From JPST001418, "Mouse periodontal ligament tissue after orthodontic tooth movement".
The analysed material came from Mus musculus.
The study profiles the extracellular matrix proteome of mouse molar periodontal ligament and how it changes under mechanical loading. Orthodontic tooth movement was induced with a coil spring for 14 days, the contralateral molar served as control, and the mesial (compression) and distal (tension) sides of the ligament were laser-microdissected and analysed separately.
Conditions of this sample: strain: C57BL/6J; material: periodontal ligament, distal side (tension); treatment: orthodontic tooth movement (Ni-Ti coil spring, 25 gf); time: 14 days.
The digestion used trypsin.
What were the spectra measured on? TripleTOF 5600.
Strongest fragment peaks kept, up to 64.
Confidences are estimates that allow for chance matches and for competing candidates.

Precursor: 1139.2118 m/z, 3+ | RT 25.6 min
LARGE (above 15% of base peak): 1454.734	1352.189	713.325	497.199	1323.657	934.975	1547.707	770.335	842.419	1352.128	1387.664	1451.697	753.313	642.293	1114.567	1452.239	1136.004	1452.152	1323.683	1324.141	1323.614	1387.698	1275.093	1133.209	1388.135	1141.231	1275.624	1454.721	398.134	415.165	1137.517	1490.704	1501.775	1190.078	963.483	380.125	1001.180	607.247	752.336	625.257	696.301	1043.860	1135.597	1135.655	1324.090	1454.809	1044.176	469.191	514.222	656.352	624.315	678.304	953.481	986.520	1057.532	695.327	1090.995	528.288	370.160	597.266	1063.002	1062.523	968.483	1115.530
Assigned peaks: nothing assigned
Sequence: no reliable match
Measured neutral mass: 3414.614 Da